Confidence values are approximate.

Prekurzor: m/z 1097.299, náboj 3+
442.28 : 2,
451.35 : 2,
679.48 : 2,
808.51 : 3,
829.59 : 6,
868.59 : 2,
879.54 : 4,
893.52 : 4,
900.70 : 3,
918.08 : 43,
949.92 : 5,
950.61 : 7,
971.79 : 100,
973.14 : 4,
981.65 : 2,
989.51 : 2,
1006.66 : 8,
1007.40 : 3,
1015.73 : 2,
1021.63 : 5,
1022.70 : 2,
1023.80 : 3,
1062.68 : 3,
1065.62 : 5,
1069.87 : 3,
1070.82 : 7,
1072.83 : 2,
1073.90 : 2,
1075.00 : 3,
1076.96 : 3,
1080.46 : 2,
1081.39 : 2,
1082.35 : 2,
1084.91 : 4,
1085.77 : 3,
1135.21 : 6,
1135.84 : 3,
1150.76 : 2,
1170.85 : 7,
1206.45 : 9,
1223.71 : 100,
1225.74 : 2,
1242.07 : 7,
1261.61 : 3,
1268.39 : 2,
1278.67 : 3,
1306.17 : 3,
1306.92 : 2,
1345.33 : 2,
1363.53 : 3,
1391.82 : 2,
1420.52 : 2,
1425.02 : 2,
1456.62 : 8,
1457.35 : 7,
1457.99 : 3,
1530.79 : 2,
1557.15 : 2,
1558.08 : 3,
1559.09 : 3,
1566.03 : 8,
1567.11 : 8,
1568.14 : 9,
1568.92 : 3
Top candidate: (+304.21)-HLSIILEK(+304.21)DQLIQEAAAENNK(+304.21)
Reliability: high
Mods: a TMTpro tag on the N-terminus, a TMTpro tag on K8 and a TMTpro tag on K21 | Theoretical neutral mass: 3288.8863 Da | Share of listed intensity explained: 20% | Bonds covered: 16 of 20 | Measured neutral mass: 3288.875 Da
Assigned peaks:
1206.45,b16++
1006.66,b12++
1242.07,b17++
1170.85,b15++
1070.82,b13++
829.59,b9++
1135.21,b14++
1021.63,y7
879.54,y5
893.52,b10++
1278.67,y9
1363.53,b19++
1391.82,y10
1420.52,b20++
1150.76,y8
1022.70,y7 isotope
1425.02,y20++
679.48,y3
1268.39,y17++
442.28,b1
981.65,b6
451.35,y1
868.59,b5

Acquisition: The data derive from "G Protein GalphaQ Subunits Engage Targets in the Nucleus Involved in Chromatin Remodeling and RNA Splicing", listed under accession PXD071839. The sample was sourced from Homo sapiens. Sample conditions: strain: HEK293A; material: cells; extract: streptavidin pulldown of biotinylated proteins; multiplexed conditions: Galphaq(Q209L)-TurboID, Galphaq(wild type)-TurboID, TurboID-CaaX control. Enzyme used for proteolysis: trypsin. Fragmentation was carried out by CID, with Orbitrap Fusion as the instrument. Expect fragment mass errors of up to 0.5 m/z.